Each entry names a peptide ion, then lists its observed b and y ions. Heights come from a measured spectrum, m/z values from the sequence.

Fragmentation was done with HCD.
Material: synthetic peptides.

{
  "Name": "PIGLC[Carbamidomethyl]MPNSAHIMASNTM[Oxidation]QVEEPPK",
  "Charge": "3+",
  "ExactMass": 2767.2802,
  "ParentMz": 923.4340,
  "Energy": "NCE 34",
  "mz": [147.1128,171.1128,211.1441,244.1656,268.1656,341.2183,381.2496,470.2609,638.2979,673.8165,1150.0205,1178.5446,1493.7062],
  "rel_int": [55,24,80,71,99,32,95,27,100,65,28,28,57],
  "annotation": ["y(1)","y(3)^2","b(2)","y(2)","b(3)","y(3)","b(4)","y(4)","y(11)^2","y(12)^2","b(21)^2","b(11)","b(14)"]
}

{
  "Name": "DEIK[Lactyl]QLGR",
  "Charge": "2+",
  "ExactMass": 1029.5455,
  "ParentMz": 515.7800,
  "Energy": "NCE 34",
  "mz": [175.1190,232.1404,245.0768,337.2032,345.2245,358.1609,393.7452,473.2831,558.2770,673.3992,786.4832],
  "rel_int": [54,26,55,7,22,3,11,79,3,100,55],
  "annotation": ["y(1)","y(2)","b(2)","y(5)^2","y(3)","b(3)","y(6)^2","y(4)","b(4)","y(5)","y(6)"]
}

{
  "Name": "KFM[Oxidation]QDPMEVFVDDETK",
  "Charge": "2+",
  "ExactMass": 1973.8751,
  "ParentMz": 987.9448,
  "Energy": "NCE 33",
  "mz": [147.1128,248.1605,492.2300,607.2570,666.2916,706.3254,853.3938,1023.4274,1309.5980],
  "rel_int": [100,52,29,52,48,41,31,25,74],
  "annotation": ["y(1)","y(2)","y(4)","y(5)","b(5)","y(6)","y(7)","b(8)","y(11)"]
}

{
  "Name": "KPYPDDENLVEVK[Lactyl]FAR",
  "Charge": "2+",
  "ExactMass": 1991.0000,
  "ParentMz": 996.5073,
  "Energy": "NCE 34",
  "mz": [175.1190,226.1550,389.2183,393.2245,692.4090,802.4017,821.4516,920.5200,1033.6040,1147.6470,1276.6896,1391.7166,1506.7434,1603.7963,1766.8595,1863.9124],
  "rel_int": [26,23,30,12,30,14,18,34,13,28,29,23,13,100,26,13],
  "annotation": ["y(1)","b(2)","b(3)","y(3)","y(5)","y(13)^2","y(6)","y(7)","y(8)","y(9)","y(10)","y(11)","y(12)","y(13)","y(14)","y(15)"]
}

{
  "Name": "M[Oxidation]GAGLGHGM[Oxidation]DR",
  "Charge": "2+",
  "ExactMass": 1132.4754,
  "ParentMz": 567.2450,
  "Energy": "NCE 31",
  "mz": [175.1190,205.0641,333.1227,401.1872,429.6980,437.1813,465.2165,493.7273,494.2028,503.2282,631.2617,640.2872,688.2831,697.3086,801.3672,858.3887,929.4258],
  "rel_int": [10,9,2,7,4,2,1,8,5,100,9,2,7,2,1,4,9],
  "annotation": ["y(1)","b(2)","b(4)","y(7)^2","y(8)^2","y(3)","y(9)^2","y(10)^2","y(4)","b(6)","y(5)","b(7)","y(6)","b(8)","y(7)","y(8)","y(9)"]
}

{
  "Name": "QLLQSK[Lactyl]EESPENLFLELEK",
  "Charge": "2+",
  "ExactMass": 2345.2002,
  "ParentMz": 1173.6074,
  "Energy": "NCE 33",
  "mz": [147.1128,242.1499,276.1554,355.2340,389.2395,483.2926,518.2820,631.3661,778.4345,1005.5615,1231.6569,1318.6890,1447.7314,1576.7740],
  "rel_int": [20,100,27,67,35,21,39,26,35,14,57,34,26,15],
  "annotation": ["y(1)","b(2)","y(2)","b(3)","y(3)","b(4)","y(4)","y(5)","y(6)","y(8)","y(10)","y(11)","y(12)","y(13)"]
}

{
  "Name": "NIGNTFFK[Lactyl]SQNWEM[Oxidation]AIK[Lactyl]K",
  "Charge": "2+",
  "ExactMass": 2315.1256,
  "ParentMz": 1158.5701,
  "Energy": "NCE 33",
  "mz": [147.1128,228.1343,285.1557,347.2289,460.3130,500.2463,531.3501,678.3855,807.4280,993.5074,994.4993,1107.5503,1322.6409,1323.6328,1522.7570,1669.8254],
  "rel_int": [29,38,11,100,28,12,28,27,17,14,16,22,63,15,24,25],
  "annotation": ["y(1)","b(2)","b(3)","y(2)","y(3)","b(5)","y(4)","y(5)","y(6)","y(7)","b(8)","y(8)","y(10)","b(11)","y(11)","y(12)"]
}

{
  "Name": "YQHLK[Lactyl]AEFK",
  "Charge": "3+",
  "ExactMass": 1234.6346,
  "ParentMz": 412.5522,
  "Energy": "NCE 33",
  "mz": [147.1128,292.1292,294.1812,423.2238,429.1881,472.7636,494.2609,542.2722,694.3770,742.3882,807.4611],
  "rel_int": [100,4,88,14,40,15,36,16,40,6,39],
  "annotation": ["y(1)","b(2)","y(2)","y(3)","b(3)","y(7)^2","y(4)","b(4)","y(5)","b(5)","y(6)"]
}

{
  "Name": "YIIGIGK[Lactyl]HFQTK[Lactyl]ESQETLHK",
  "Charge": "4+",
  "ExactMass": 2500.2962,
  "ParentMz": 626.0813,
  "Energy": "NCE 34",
  "mz": [147.1128,277.1547,284.1717,390.2387,397.2558,421.7220,447.2602,498.3035,586.3013,627.3461,636.8251,685.6884,742.3902,755.4046,842.4366,842.9181,942.9761,971.4792,971.4869,1028.0289,1056.5397,1171.5953,1272.6431,1400.7015,1547.7700],
  "rel_int": [28,75,52,4,13,11,7,23,5,24,8,5,4,10,63,20,5,100,100,10,44,20,21,5,9],
  "annotation": ["y(1)","b(2)","y(2)","b(3)","y(3)","y(7)^2","b(4)","y(4)","y(9)^2","y(5)","y(10)^2","y(16)^3","y(18)^3","y(6)","y(7)","y(13)^2","y(14)^2","y(8)","y(15)^2","y(16)^2","y(17)^2","y(9)","y(10)","y(11)","y(12)"]
}

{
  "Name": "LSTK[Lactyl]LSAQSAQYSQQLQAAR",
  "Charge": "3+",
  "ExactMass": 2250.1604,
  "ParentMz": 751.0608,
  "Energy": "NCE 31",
  "mz": [175.1190,201.1234,223.1295,246.1561,302.1711,317.1932,407.7301,445.2518,451.2462,502.2871,530.2877,532.7778,558.3358,615.3712,632.3256,702.4033,773.4404,783.3939,814.4530,901.4850,901.4989,903.9653,1064.5483,1187.6266,1192.6069,1263.6440],
  "rel_int": [100,49,1,36,18,25,8,51,20,21,5,4,11,4,9,5,5,8,12,75,75,2,48,3,17,4],
  "annotation": ["y(1)","b(2)","y(4)^2","y(2)","b(3)","y(3)","y(7)^2","y(4)","y(8)^2","b(4)","b(10)^2","y(9)^2","y(5)","b(5)","y(11)^2","b(6)","b(7)","b(14)^2","y(7)","y(8)","b(8)","b(16)^2","y(9)","b(11)","y(10)","y(11)"]
}